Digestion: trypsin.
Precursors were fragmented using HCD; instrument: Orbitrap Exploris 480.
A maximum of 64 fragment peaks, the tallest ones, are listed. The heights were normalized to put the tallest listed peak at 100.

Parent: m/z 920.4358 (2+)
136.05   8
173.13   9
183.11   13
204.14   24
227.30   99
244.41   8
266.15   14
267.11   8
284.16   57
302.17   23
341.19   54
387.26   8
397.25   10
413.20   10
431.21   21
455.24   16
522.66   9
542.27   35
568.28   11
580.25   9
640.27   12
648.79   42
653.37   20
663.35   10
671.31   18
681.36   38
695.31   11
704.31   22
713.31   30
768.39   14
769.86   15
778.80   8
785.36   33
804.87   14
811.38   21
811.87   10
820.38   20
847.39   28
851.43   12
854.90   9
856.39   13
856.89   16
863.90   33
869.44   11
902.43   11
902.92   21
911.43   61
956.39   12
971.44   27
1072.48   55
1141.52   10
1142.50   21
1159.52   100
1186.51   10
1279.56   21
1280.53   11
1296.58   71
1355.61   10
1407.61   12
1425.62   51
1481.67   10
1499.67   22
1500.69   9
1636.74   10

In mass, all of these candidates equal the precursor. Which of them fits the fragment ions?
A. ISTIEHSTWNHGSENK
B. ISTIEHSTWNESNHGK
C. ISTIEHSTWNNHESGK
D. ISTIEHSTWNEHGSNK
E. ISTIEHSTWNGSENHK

B.

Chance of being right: 0.99
Labelled peaks: 204.14 [y2], 341.19 [y3], 455.24 [y4], 542.27 [y5], 671.31 [y6], 785.36 [y7], 971.44 [y8], 1072.48 [y9], 1159.52 [y10], 1296.58 [y11], 648.79 [y11++], 1425.62 [y12], 713.31 [y12++], 769.86 [y13++], 820.38 [y14++], 863.90 [y15++], 302.17 [b3], 681.36 [b6], 768.39 [b7], 869.44 [b8], 1499.67 [b13], 1636.74 [b14], 847.39 [b15++], 1142.50 [y10-NH3], 1279.56 [y11-NH3], 640.27 [y11-NH3++], 1407.61 [y12-H2O], 704.31 [y12-H2O++], 811.38 [y14-H2O++], 811.87 [y14-NH3++], 854.90 [y15-H2O++], 183.11 [b2-H2O], 284.16 [b3-H2O], 397.25 [b4-H2O], 663.35 [b6-H2O], 851.43 [b8-H2O], 1481.67 [b13-H2O], 173.13 [a2], 653.37 [a6], 911.43 [precursor-H2O++], 267.11 [EH internal], 431.21 [STIE internal]